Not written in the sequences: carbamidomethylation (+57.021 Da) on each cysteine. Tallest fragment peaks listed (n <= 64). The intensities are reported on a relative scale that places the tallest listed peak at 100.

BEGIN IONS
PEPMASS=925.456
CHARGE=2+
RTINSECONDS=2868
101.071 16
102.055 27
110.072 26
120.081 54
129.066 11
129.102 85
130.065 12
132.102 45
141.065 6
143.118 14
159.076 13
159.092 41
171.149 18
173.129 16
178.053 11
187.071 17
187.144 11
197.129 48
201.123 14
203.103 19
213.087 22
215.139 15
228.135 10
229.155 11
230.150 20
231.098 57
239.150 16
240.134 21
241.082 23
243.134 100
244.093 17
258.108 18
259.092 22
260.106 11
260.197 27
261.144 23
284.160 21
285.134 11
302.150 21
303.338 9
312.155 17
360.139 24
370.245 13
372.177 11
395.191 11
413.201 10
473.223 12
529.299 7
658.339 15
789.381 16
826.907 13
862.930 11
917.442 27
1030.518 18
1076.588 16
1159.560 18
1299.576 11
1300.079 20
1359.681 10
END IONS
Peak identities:
101.07	imm Q
102.06	imm E
132.10	y1
230.15	b2
243.13	y2-H2O
261.14	y2
284.16	b3-NH3
360.14	internal-TEE
372.18	y3-H2O
473.22	y4-H2O
529.30	b5
658.34	b6
789.38	b7
917.44	b8
1030.52	b9
1159.56	b10
1359.68	b12
Possible peptides:
#1 TKADLEMQIESLTEEL (0.99)
Modifications: none; Monoisotopic mass: 1848.9027 Da; Bond coverage: 10 of 15; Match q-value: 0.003; Protein's organism: Homo sapiens; Residues whose order the peaks leave open: T1-K2, A3-L5, S11-L12, T13-E14

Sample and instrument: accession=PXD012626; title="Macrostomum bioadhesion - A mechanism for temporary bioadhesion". Taxon: Macrostomum lignano. The sample: strain: DV1; material: adhesive footprints. The peptides come from proteins digested with chymotrypsin. Instrument: Q Exactive; fragmentation: HCD.